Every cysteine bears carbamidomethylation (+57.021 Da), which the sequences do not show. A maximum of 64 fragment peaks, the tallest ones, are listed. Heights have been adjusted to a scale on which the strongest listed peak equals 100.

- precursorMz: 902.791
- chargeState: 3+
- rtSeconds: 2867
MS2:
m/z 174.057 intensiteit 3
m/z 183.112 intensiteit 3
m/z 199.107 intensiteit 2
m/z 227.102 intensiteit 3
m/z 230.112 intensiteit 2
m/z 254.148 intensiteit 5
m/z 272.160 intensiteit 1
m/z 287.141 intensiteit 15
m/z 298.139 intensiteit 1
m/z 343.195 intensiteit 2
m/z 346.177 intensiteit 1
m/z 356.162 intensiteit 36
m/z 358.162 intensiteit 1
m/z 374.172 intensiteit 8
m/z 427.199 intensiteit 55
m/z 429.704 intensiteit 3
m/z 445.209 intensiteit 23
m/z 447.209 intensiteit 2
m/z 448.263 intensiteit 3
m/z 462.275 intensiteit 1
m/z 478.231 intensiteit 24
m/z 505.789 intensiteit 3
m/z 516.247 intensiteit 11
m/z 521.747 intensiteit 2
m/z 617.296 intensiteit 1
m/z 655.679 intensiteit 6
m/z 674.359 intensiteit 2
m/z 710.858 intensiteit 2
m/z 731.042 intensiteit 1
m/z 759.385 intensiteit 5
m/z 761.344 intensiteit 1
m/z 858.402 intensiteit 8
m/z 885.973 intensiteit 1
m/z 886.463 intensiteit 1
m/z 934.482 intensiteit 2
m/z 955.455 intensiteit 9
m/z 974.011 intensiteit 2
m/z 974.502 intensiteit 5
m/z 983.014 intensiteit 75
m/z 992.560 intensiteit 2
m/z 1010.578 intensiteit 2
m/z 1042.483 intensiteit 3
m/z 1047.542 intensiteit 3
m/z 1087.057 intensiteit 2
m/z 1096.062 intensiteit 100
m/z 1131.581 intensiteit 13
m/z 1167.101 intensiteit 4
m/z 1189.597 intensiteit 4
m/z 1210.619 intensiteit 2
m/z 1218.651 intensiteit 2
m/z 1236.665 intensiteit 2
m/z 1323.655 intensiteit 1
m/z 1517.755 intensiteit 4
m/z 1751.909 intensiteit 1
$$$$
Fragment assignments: 617.30 y7, 761.34 y9 +GS, 858.40 y10 +P, 429.70 y10++, 955.46 y11 +P, 478.23 y11++, 1042.48 y12 +S, 521.75 y12++, 1323.66 y15 +PAL, 710.86 y16++ +P, 1517.76 y17 +P, 759.39 y17++, 934.48 y20++ +PPR, 983.01 y21++ +P, 1047.54 y22++ +E, 1096.06 y23++ +P, 1131.58 y24++ +A, 1167.10 y25++ +A, 1210.62 y26++ +S, 174.06 b1 +[+42.0106]-M, 287.14 b2 +L, 374.17 b3 +S, 445.21 b4 +A, 516.25 b5 +A, 1189.60 b11, 1751.91 b17, 974.01 y21-H2O++, 974.50 y21-NH3++, 1087.06 y23-H2O++, 356.16 b3-H2O, 427.20 b4-H2O, 346.18 a3, 199.11 int. PE-CO, 227.10 int. PE, 230.11 int. SAA, 254.15 int. LSA-H2O, 272.16 int. LSA, 298.14 int. APE, 343.20 int. LSAA, 448.26 int. PPPR, 674.36 int. PEPPPR
Best match: [+42.0106]-MLSAAPEPPPRPPPALSPPGSGPGSGSR
Estimated confidence: 99%
Modifications: acetylation on the N-terminus
Molecular formula: C118H188N34O37S
Theoretical neutral mass: 2705.3595 Da
Matched intensity: 94%
Protein: Tetratricopeptide repeat protein 9B (TTC9B, Q8N6N2)
Protein positions: 11-38
Species: Homo sapiens
Order not fixed by the main ion series: P9-R11, P14-L16, G20-S21, G22-R28

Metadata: Sample origin: Homo sapiens. These are HCD spectra.